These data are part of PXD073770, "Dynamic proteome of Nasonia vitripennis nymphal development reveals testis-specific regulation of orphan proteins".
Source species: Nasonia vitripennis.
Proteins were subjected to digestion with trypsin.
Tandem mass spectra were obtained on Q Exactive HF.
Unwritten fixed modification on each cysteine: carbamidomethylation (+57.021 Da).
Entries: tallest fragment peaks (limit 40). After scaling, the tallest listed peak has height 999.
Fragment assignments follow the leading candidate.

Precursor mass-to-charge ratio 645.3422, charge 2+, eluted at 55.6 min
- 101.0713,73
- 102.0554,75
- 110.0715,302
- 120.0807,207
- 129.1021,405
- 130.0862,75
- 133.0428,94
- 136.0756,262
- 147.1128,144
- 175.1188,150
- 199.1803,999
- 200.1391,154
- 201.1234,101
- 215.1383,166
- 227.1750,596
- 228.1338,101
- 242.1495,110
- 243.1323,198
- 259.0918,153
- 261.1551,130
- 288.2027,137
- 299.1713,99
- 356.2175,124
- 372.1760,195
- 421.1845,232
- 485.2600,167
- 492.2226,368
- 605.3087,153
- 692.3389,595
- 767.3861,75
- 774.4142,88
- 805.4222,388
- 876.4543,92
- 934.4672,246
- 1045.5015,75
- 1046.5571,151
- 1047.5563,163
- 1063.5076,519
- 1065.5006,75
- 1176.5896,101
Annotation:
- 102.0554: E immonium
- 129.1021: y1-H2O
- 130.0862: y1-NH3
- 133.0428: C(cam) immonium
- 147.1128: y1
- 199.1803: a2
- 201.1234: internal IS
- 215.1383: internal LE-CO
- 227.1750: b2
- 243.1323: internal LE
- 259.0918: internal EE
- 261.1551: y2
- 356.2175: b3
- 372.1760: internal LEE
- 421.1845: y3
- 485.2600: b4
- 492.2226: y4
- 605.3087: y5
- 692.3389: y6
- 805.4222: y7
- 934.4672: y8
- 1045.5015: y9-H2O
- 1063.5076: y9
- 1176.5896: y10
Peptide call: ILEEISIACNK
Assignment confidence: 99%
Precursor mass error: +0.1 ppm
Intensity explained: 74%
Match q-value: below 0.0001
Neutral mass: 1288.670 Da
Residues whose order the peaks leave open: none